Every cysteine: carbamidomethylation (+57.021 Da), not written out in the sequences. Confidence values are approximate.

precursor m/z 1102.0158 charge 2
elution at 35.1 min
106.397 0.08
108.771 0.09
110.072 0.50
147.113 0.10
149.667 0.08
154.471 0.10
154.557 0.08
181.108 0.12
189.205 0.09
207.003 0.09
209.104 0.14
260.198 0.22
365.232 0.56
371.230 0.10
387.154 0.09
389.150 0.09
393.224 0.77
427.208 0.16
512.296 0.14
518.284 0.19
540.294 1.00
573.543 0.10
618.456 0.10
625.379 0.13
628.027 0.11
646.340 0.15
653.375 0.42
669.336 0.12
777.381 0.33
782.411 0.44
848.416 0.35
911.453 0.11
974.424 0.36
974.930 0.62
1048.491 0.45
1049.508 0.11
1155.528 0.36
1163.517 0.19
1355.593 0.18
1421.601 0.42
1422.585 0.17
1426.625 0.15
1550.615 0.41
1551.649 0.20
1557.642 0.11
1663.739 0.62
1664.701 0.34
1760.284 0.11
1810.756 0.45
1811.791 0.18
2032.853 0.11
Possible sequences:
1. IAAHFLEEEDAEAMQEELK (confidence 99%)
Mods: none | Monoisotopic mass: 2202.0151 Da | Share of listed intensity explained: 74% | Bonds covered: 14 of 18 | Measured neutral mass: 2202.017 Da
Marked peaks:
106.397 0.08 "?"
108.771 0.09 "?"
110.072 0.50 "H immonium"
147.113 0.10 "y1"
149.667 0.08 "?"
154.471 0.10 "?"
154.557 0.08 "?"
181.108 0.12 "int AH-CO"
189.205 0.09 "?"
207.003 0.09 "?"
209.104 0.14 "int AH"
260.198 0.22 "y2"
365.232 0.56 "a4"
371.230 0.10 "y3-H2O"
387.154 0.09 "?"
389.150 0.09 "int MQE"
393.224 0.77 "b4"
427.208 0.16 "int AAHF"
512.296 0.14 "a5"
518.284 0.19 "y4"
540.294 1.00 "b5"
573.543 0.10 "?"
618.456 0.10 "?"
625.379 0.13 "a6"
628.027 0.11 "?"
646.340 0.15 "y5"
653.375 0.42 "b6"
669.336 0.12 "?"
777.381 0.33 "y6"
782.411 0.44 "b7"
848.416 0.35 "y7"
911.453 0.11 "b8"
974.424 0.36 "y16 2+"
974.930 0.62 "y16 2+ M+1"
1048.491 0.45 "y9"
1049.508 0.11 "?"
1155.528 0.36 "b10"
1163.517 0.19 "y10"
1355.593 0.18 "b12"
1421.601 0.42 "y12"
1422.585 0.17 "?"
1426.625 0.15 "b13"
1550.615 0.41 "?"
1551.649 0.20 "?"
1557.642 0.11 "?"
1663.739 0.62 "y14"
1664.701 0.34 "?"
1760.284 0.11 "?"
1810.756 0.45 "?"
1811.791 0.18 "?"
2032.853 0.11 "?"

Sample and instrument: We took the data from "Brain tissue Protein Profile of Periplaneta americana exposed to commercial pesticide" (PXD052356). The sample was sourced from Periplaneta americana. Proteome of brain tissue from American cockroaches killed by exposure to a commercial pesticide (Laxman Rekha) was profiled to identify proteins expressed under pesticide stress. A single pooled brain lysate from treated insects was analysed. Recorded for this sample: material: brain tissue; treatment: commercial pesticide (Laxman Rekha). The proteins were cleaved with trypsin. MS instrument: Q Exactive | fragmentation: HCD.